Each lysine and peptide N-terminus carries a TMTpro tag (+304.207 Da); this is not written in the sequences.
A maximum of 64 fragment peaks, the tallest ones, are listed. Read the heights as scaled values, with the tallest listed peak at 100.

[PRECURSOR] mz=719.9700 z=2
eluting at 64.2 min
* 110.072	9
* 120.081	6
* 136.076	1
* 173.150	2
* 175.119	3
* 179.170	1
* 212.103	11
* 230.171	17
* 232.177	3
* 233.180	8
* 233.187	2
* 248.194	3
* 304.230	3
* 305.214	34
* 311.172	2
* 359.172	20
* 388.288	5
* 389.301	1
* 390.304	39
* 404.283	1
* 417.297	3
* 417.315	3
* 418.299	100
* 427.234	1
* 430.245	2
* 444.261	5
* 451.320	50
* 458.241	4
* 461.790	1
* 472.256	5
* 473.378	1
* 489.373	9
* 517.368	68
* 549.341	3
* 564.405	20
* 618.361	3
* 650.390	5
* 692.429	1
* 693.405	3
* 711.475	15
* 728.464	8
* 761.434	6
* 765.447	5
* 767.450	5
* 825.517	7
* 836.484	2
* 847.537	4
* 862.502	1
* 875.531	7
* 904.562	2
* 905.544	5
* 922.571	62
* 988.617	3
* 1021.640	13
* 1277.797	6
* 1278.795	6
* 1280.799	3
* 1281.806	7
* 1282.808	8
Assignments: 451.320 is y1 | 564.405 is y2 | 711.475 is y3 | 825.517 is y4 | 922.571 is y5 | 461.790 is y5++ | 1021.640 is y6 | 418.299 is b1 | 517.368 is b2 | 728.464 is b4 | 875.531 is b5 | 988.617 is b6 | 905.544 is y5-NH3 | 390.304 is a1 | 489.373 is a2 | 847.537 is a5 | 212.103 is int. PN | 311.172 is int. VPN | 359.172 is int. PNF | 458.241 is int. VPNF | 472.256 is int. PNFI | 120.081 is imm F | 305.214 is whole tag
Leading candidate: IVPNFIK (confident, 99%)
Mods: only the fixed ones
Precursor mass error: +3.5 ppm
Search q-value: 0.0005
Organism: Mus musculus
Precursor neutral mass: 1437.925 Da
Order not fixed by the main ion series: none

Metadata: Taxon: Mus musculus. The sample: run type: fraction series; material: liver; fraction: 15. Digestion enzyme: trypsin. MS/MS on Orbitrap Exploris 480, fragmentation by HCD.